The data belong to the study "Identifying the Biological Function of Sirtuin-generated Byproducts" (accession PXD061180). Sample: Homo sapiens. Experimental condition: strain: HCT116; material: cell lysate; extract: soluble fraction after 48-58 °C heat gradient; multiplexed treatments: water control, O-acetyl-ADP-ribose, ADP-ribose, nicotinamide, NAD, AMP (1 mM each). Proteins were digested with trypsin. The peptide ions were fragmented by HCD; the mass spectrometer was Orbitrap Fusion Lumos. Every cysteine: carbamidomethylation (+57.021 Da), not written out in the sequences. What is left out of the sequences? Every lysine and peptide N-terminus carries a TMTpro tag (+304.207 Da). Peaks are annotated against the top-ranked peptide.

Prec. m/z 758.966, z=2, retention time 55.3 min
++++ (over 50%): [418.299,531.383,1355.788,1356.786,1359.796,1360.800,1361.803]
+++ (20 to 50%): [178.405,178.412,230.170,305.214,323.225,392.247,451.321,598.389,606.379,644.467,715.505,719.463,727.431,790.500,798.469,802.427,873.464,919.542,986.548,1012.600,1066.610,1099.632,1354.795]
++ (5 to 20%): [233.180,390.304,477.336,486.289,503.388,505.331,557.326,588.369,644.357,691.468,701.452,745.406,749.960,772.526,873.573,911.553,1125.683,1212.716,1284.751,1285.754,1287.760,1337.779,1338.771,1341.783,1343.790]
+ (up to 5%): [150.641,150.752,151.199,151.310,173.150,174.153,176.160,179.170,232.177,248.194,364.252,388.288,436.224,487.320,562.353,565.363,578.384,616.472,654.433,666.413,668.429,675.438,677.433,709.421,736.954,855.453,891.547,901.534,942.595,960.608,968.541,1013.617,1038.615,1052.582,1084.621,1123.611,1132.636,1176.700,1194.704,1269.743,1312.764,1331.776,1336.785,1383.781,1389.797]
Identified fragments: 305.214 [cleaved tag], 364.252 [a1], 392.247 [b1], 451.321 [y1], 477.336 [a2], 487.320 [b2-H2O], 505.331 [b2], 578.384 [a3], 588.369 [b3-H2O], 598.389 [y2], 606.379 [b3], 691.468 [a4], 701.452 [b4-H2O], 709.421 [y3-H2O], 719.463 [b4], 727.431 [y3], 749.960 [parent-H2O++], 790.500 [b5], 798.469 [y4], 891.547 [a6], 901.534 [b6-H2O], 911.553 [y5], 919.542 [b6], 1012.600 [y6], 1038.615 [a7], 1066.610 [b7], 1125.683 [y7]
Sequence: SLTIAEFK
How sure: confident
PTMs: only the fixed ones; Intensity explained: 31%; Backbone bonds with an ion: 7 of 7; Source protein: Tubulin-folding cofactor B (TBCB, Q99426); Protein positions: 31-38; Taxon: Homo sapiens; Neutral mass: 1515.917 Da; Order not fixed by the main ion series: none